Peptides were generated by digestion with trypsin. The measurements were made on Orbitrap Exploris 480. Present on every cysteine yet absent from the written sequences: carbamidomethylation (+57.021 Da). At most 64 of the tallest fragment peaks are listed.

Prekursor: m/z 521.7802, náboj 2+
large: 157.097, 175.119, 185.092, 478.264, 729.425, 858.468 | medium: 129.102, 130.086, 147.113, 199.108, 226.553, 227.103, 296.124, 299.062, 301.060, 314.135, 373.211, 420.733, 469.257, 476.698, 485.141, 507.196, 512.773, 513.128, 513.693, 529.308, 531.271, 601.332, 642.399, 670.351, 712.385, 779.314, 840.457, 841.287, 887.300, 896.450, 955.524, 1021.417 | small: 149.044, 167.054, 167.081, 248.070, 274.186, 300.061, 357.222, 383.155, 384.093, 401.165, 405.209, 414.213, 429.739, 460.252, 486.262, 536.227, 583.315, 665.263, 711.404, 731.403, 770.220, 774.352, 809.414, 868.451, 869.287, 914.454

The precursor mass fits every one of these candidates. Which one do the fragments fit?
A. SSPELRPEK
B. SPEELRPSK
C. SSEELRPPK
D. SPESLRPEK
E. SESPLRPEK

Choice D, SPESLRPEK. Matched b and y fragment ions: 9 for A, 11 for B, 4 for C, 14 for D and 9 for E.

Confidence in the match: 99%
Marked peaks: 147.113: y1, 373.211: y3, 529.308: y4, 642.399: y5, 729.425: y6, 858.468: y7, 429.739: y7++, 955.524: y8, 478.264: y8++, 185.092: b2, 314.135: b3, 401.165: b4, 670.351: b6, 896.450: b8, 129.102: y1-H2O, 130.086: y1-NH3, 840.457: y7-H2O, 420.733: y7-H2O++, 469.257: y8-H2O++, 167.081: b2-H2O, 296.124: b3-H2O, 383.155: b4-H2O, 157.097: a2, 868.451: a8, 512.773: precursor-H2O++, 199.108: int PE-CO, 227.103: int PE, 357.222: int SLR